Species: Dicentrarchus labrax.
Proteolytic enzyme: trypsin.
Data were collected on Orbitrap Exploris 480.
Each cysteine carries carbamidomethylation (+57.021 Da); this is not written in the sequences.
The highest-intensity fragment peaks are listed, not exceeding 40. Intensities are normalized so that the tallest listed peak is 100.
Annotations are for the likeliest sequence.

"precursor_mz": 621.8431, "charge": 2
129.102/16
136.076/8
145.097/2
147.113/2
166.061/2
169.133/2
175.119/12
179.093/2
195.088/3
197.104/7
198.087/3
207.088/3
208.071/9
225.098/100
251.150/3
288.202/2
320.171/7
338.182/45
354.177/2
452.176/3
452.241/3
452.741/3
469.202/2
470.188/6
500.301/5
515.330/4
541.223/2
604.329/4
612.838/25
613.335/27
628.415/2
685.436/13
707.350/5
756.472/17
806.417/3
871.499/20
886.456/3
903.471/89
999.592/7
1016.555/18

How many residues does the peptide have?
Its length is 11 residues.

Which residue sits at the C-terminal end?
R, arginine.

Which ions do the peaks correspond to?
175.119 -> y1 +R, 288.202 -> y2 +L, 515.330 -> y4 +NL, 628.415 -> y5 +L, 685.436 -> y6 +G, 756.472 -> y7 +A, 871.499 -> y8 +D, 999.592 -> y9 +K, 500.301 -> y9++, 354.177 -> b3-H2O, 469.202 -> b4-H2O, 470.188 -> b4-NH3, 541.223 -> b5-NH3, 612.838 -> parent-H2O++, 613.335 -> parent-NH3++

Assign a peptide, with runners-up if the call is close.
1. QDKDAGLNLLR	99%

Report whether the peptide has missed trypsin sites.
1, C-terminal to K3.

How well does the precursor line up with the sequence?
The theoretical m/z is 621.8437, which gives an error of -0.9 ppm.

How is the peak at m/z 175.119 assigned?
You are looking at y1 at m/z 175.119, which corresponds to the last residue (R), charge 1+.

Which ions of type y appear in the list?
y1, y2, y4, y5, y6, y7, y8 and y9.